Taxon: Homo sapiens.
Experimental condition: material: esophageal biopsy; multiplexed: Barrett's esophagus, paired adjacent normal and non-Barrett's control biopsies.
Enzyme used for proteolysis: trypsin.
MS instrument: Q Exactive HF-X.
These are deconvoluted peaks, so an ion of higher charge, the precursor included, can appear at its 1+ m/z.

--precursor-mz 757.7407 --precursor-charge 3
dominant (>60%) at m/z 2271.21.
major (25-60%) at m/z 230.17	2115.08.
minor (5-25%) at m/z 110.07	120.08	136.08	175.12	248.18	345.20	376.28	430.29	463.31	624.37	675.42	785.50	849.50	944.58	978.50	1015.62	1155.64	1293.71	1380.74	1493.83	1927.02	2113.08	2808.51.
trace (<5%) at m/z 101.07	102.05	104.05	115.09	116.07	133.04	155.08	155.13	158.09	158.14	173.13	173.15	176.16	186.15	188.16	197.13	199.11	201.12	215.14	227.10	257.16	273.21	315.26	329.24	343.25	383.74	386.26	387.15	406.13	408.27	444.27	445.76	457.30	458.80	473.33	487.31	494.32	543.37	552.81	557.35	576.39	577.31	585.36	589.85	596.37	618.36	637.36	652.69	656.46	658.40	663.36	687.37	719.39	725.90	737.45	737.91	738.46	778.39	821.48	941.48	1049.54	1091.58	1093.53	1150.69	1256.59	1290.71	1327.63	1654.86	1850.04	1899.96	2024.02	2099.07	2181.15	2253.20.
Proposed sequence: (tmt)-DLK(tmt)EAYDSLC(cam)TSGVVR (confident, 99%)
Chemical formula: C92[13C]8H165N23[15N]2O32S
Calculated mass: 2270.1982 Da
Error: +0.9 ppm
Backbone bonds with an ion: 10 of 15
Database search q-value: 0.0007
Source protein: GATOR1 complex protein NPRL3 (NPRL3, Q12980)
Location: 203-218
Taxon: Homo sapiens
Neutral mass: 2270.200 Da
Annotation:
102.05  immonium E
133.04  immonium C(cam)
136.08  immonium Y
158.09  y1-NH3
175.12  y1
230.17  intact tag
257.16  y2-NH3
345.20  b1
408.27  b3 2+
430.29  a2
589.85  b6 2+
618.36  y6
778.39  y7
944.58  b4
978.50  y9
1015.62  b5
1093.53  y10
1256.59  y11
1293.71  b7
1327.63  y12
1380.74  b8
1493.83  b9
1927.02  y15
2271.21  p